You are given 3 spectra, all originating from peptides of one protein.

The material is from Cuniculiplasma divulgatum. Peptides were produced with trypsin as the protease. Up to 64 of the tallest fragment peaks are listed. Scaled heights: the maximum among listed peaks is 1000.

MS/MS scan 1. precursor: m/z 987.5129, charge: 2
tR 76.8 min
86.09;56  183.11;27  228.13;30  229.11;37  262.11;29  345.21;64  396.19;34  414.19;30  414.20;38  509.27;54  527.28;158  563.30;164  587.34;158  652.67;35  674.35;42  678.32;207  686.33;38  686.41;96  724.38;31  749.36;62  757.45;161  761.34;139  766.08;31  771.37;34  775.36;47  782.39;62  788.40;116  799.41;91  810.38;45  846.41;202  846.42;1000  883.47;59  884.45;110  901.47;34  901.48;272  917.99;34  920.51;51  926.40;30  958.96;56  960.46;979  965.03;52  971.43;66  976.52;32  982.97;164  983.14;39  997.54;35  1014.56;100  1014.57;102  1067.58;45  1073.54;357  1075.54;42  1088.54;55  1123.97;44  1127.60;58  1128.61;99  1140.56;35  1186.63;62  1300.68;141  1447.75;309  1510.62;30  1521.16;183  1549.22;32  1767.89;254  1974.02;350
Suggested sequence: EVANIFNIINPADGMTVR [very high]
Assigned peaks: 229.11 = b2, 396.19 = b4-H2O, 414.20 = b4, 509.27 = b5-H2O, 527.28 = b5, 563.30 = y5, 674.35 = b6, 678.32 = y6, 724.38 = y13^2+, 749.36 = y7, 771.37 = b7-NH3, 788.40 = b7, 846.42 = y8, 883.47 = b8-H2O, 884.45 = b8-NH3, 901.48 = b8, 960.46 = y9, 997.54 = b9-NH3, 1014.56 = b9, 1073.54 = y10, 1128.61 = b10, 1186.63 = y11, 1300.68 = y12, 1447.75 = y13, 1974.02 = p

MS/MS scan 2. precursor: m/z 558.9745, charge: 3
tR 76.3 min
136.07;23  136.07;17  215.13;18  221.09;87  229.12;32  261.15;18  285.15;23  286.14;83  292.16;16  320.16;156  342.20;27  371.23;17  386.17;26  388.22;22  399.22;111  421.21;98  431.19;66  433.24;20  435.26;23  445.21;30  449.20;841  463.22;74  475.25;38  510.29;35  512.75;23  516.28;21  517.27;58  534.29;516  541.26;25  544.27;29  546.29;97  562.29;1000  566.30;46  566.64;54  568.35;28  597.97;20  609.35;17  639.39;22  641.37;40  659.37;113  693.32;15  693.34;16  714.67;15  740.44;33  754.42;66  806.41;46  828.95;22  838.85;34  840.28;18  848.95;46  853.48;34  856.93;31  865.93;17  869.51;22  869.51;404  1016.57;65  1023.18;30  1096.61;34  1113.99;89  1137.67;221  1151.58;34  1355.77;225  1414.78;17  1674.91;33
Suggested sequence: YGVEIPFPIIADVNK [very high]
Assigned peaks: 221.09 = b2, 229.12 = int VE, 261.15 = y2, 286.14 = int GVE, 292.16 = a3, 320.16 = b3, 342.20 = int VEI, 399.22 = int GVEI, 421.21 = a4, 431.19 = b4-H2O, 435.26 = y8^2+, 449.20 = b4, 475.25 = y4, 510.29 = int PIIAD, 534.29 = a5, 544.27 = b5-H2O, 546.29 = y5, 562.29 = b5, 568.35 = int PFPII, 639.39 = int PFPIIA, 641.37 = y6-H2O, 659.37 = y6, 806.41 = b7, 869.51 = y8, 1016.57 = y9, 1096.61 = y10-NH3, 1355.77 = y12, 1414.78 = b13, 1674.91 = p

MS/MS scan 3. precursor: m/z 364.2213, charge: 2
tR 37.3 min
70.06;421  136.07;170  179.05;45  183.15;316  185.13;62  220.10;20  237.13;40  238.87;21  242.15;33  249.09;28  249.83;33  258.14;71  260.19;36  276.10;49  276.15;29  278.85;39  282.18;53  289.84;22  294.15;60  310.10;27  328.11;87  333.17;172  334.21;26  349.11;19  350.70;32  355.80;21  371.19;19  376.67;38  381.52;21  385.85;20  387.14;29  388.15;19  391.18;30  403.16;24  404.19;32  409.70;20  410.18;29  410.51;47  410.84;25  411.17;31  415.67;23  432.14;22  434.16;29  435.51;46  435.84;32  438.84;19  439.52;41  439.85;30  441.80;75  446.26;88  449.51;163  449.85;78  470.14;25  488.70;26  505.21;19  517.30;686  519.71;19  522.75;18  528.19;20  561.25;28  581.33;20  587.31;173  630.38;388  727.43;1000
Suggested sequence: PIALGEK [very high]
Assigned peaks: 183.15 = a2, 242.15 = int ALG, 258.14 = y2-H2O, 276.15 = y2, 282.18 = b3, 333.17 = y3, 371.19 = int ALGE, 446.26 = y4, 517.30 = y5, 581.33 = b6, 630.38 = y6, 727.43 = p

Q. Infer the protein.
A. Peroxiredoxin (CPM_1688, A0A1N5W8P0).

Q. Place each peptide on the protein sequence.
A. PIALGEK (2-8), YGVEIPFPIIADVNK (87-101), EVANIFNIINPADGMTVR (102-119).

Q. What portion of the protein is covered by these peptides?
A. 20% (40 of 202 residues).